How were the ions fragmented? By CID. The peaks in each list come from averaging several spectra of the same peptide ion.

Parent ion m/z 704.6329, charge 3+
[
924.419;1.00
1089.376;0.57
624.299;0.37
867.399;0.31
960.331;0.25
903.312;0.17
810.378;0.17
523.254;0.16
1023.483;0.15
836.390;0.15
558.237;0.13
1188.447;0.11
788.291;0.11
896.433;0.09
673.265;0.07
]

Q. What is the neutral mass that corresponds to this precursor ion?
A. 2110.877 Da, from (m/z − 1.00728) × 3.

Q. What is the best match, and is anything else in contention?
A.
- HAWYDDDGEVGGWTQGYR [0.99]

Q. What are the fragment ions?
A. 523.254 y4; 558.237 b4; 624.299 y5; 673.265 b5; 788.291 b6; 810.378 y6; 867.399 y7; 903.312 b7; 924.419 y8; 960.331 b8; 1023.483 y9; 1089.376 b9; 1188.447 b10

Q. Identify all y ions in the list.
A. y4, y5, y6, y7, y8 and y9.

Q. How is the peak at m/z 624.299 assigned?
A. The annotation at m/z 624.299 is y5, which stands for the last 5 residues (TQGYR), charge 1+.

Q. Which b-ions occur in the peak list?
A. b4, b5, b6, b7, b8, b9 and b10.